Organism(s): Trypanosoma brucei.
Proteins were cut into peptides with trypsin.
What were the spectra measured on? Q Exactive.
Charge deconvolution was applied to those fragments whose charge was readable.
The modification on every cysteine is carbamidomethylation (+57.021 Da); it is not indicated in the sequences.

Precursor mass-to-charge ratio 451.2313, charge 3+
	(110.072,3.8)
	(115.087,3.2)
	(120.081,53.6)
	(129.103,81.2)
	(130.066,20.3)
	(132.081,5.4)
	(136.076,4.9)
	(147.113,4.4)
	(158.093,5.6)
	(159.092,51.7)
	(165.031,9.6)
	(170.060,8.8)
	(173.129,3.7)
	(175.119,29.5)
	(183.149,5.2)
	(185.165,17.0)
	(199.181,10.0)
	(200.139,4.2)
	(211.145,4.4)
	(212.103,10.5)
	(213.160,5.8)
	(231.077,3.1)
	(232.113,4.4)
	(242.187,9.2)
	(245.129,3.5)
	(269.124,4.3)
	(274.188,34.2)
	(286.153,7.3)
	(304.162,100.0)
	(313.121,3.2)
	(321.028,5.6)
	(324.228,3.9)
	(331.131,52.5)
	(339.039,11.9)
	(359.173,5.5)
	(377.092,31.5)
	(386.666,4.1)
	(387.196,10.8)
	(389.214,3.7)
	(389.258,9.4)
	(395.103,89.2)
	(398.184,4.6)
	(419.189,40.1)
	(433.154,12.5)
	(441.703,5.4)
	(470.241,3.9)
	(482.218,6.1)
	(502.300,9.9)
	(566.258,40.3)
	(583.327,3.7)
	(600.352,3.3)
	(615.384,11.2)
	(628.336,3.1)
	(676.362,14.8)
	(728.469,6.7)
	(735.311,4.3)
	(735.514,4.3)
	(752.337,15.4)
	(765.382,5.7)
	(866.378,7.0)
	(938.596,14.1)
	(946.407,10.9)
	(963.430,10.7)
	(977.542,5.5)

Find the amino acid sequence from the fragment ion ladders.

The neutral mass of the precursor (m/z 451.2313, 3+) is 1350.672 Da.

y ladder from the C-terminus, baseline water + proton = 19.018:
y1 175.119: +156.101 = R
y2 304.162: +129.043 = E
y3 419.189: +115.027 = D
y4 566.258: +147.069 = F
y5 752.337: +186.079 = W
y6 866.378: +114.041 = N
y7 963.430: +97.052 = P
What remains between the final y ion and the whole peptide (MH+)? 388.25 = unidentified residues

b series, read from the N-terminus, beginning at a proton (1.007):
b2 242.187: +241.180 = a gap that may be K + L/I (this step gives no order)
b3 389.258: +147.071 = F
b5 600.352: +211.094 = a gap that may be N + P (this step gives no order)

These steps get as far as <241.180>FPNWFDER, leaving the gaps open.

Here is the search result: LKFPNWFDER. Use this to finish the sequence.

241.180 Da is LK, whose residues add up to 241.179.
The peptide's calculated mass is 1350.672 Da.

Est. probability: 99%
Peak identities:
Imm-F	120.081
y1-NH3	158.093
Imm-W	159.092
y1	175.119
internal PN	212.103
b2	242.187
internal FP	245.129
y2-H2O	286.153
y2	304.162
internal FPN	359.173
b3	389.258
internal PNW	398.184
y3	419.189
y7^2	482.218
y4	566.258
b5-NH3	583.327
b5	600.352
y5-NH3	735.311
y5	752.337
y6	866.378
y7-NH3	946.407
y7	963.430